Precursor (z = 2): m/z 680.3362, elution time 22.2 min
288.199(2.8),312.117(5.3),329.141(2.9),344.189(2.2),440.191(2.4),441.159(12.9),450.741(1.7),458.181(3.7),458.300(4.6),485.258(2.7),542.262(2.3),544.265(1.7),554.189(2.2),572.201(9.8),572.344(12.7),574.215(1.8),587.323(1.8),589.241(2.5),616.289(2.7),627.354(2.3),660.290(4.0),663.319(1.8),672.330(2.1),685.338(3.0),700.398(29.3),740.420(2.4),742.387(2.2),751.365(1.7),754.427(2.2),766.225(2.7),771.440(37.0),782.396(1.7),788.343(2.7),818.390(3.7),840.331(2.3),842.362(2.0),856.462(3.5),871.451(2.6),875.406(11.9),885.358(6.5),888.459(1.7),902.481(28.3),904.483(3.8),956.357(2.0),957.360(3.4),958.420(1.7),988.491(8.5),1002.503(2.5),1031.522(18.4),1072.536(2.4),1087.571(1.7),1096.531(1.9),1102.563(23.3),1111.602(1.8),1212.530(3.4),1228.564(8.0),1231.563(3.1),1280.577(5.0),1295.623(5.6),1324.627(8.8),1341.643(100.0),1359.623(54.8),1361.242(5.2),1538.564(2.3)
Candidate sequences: {"QEAEMAQNAVRL": 0.99}
Modified residues: none | Elemental formula: C55H94N18O20S | Mass error: -2.5 ppm | Intensity explained: 43% | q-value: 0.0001 | Protein match: Catenin beta-1 (CTNNB1, P35222) | Position in protein: 476-487 | Taxon: Homo sapiens | Precursor neutral mass: 1358.658 Da
Ions assigned:
288.199	y2
312.117	b3-NH3
329.141	b3
441.159	b4-NH3
458.181	b4
458.300	y4
572.201	b5-NH3
572.344	y5
589.241	b5
616.289	y11^2
700.398	y6
754.427	y7-NH3
771.440	y7
885.358	b8-NH3
902.481	y8
956.357	b9-NH3
1031.522	y9
1102.563	y10
1228.564	b11
1231.563	y11

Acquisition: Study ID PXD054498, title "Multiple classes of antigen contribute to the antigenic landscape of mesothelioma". The sample was sourced from Homo sapiens. Sample conditions: material: pleural effusion cells; clinical group: epithelioid malignant pleural mesothelioma; extract: HLA class I peptides (W6/32 immunoprecipitation). Data were acquired on peptides that had not been treated with a protease. These spectra were measured on Bruker Daltonics timsTOF series.